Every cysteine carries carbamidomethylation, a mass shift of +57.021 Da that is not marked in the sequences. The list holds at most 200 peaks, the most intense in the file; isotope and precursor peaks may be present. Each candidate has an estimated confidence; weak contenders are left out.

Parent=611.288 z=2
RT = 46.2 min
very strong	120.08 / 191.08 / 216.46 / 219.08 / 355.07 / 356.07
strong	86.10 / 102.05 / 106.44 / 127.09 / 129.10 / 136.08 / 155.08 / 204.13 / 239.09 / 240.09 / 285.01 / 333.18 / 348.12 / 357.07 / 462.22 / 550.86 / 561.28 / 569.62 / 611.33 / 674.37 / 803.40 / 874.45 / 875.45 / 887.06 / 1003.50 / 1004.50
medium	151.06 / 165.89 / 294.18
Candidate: M[+15.9949]AEAELVQ[+0.9840]EGK 0.99
Modifications: oxidation on M1 and deamidation on Q8 | Theoretical neutral mass: 1220.5595 Da | Bonds covered: 8 of 10 | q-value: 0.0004 | Species: Homo sapiens | Precursor neutral mass: 1220.561 Da
Assigned peaks:
- y2, 204.13
- y3, 333.18
- y4, 462.22
- y5, 561.28
- y6, 674.37
- y7, 803.40
- y8, 874.45
- y9, 1003.50
- b2, 219.08
- b3, 348.12
- y1-H2O, 129.10
- b2-CH4SO, 155.08
- a2, 191.08
- imm(L/I), 86.10
- imm(E), 102.05
- y8 13C, 875.45
- y9 13C, 1004.50

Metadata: The biological source of the sample is Homo sapiens. Sample conditions: material: wound fluid; clinical group: fingertip amputation wound; treatment: silicone finger cap. Digestion enzyme: trypsin. Mass spectrometer used: Q Exactive HF.